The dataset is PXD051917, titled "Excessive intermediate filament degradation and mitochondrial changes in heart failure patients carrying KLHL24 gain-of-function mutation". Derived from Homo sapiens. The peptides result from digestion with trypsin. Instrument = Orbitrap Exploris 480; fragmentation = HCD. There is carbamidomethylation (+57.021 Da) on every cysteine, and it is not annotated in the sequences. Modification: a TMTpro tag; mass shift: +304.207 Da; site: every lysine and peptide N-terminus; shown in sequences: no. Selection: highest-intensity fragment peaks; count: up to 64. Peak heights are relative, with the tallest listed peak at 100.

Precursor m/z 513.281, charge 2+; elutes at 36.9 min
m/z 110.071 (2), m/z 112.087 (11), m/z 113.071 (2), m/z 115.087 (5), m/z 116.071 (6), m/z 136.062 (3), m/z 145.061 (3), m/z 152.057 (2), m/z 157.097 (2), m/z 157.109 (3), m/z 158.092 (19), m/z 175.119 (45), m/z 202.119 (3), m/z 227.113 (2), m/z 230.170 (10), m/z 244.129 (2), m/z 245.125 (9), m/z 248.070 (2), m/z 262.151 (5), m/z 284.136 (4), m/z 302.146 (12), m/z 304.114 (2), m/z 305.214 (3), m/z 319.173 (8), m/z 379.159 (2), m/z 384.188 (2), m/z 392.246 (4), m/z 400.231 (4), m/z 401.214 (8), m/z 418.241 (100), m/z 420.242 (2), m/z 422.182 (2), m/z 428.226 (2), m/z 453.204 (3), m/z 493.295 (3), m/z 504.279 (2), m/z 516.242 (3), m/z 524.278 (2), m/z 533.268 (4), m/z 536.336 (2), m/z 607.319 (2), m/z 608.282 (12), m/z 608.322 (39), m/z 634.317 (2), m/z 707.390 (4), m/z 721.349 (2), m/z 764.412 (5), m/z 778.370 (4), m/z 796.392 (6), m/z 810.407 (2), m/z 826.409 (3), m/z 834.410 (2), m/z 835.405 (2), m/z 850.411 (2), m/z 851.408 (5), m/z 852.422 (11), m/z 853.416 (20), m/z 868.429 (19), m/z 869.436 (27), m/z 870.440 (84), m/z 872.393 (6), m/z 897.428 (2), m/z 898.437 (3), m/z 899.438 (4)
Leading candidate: STDVGSR (confident, 99%)
Modified residues: only the fixed ones | Theoretical neutral mass: 1024.5474 Da | Bond coverage: 6 of 6 | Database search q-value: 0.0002 | Source protein: Centrosomal protein of 170 kDa (CEP170, Q5SW79) | Position in protein: 996-1002 | Stretches of unproven order: none
Peak labels: imm. R-NH3 (112.087), int(GS) (145.061), int(VG) (157.097), y(1)-H2O (157.109), y(1)-NH3 (158.092), y(1) (175.119), int(VGS) (244.129), y(2)-NH3 (245.125), y(2) (262.151), y(3)-NH3 (302.146), tag ion (305.214), y(3) (319.173), b(1) (392.246), y(4)-H2O (400.231), y(4)-NH3 (401.214), y(4) (418.241), b(2) (493.295), prec-H2O²⁺ (504.279), y(5)-NH3 (516.242), y(5) (533.268), b(3) (608.322), y(6) (634.317), b(4) (707.390), b(5) (764.412)